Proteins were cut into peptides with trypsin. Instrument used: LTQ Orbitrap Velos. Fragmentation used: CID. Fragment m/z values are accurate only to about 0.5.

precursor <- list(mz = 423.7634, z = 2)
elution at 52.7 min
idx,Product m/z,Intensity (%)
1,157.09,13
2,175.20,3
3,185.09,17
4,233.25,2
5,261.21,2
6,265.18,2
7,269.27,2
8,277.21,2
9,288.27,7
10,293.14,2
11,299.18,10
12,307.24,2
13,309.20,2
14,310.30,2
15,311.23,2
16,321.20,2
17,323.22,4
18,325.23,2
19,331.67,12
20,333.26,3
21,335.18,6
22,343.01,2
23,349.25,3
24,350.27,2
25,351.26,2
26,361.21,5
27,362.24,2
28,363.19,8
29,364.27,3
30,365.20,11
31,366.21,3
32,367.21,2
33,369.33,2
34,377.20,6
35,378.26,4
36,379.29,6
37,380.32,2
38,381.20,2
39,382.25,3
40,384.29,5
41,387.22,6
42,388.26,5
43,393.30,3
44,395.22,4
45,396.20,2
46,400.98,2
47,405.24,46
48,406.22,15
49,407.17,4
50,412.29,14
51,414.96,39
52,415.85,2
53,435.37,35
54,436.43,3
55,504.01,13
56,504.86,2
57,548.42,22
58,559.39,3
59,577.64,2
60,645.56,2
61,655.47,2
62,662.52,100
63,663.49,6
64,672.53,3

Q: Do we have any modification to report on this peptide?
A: Negative.

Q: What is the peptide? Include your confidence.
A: ALNLFLR
Reliability: near certain
Other candidates: none close

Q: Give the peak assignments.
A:
m/z 175.20: y1
m/z 288.27: y2
m/z 435.37: y3
m/z 548.42: y4
m/z 662.52: y5
m/z 331.67: y5++
m/z 185.09: b2
m/z 299.18: b3
m/z 412.29: b4
m/z 559.39: b5
m/z 672.53: b6
m/z 157.09: y1-H2O or a2
m/z 414.96: p-H2O++
m/z 436.43: y3 iso1
m/z 663.49: y5 iso1

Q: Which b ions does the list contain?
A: b2, b3, b4, b5 and b6.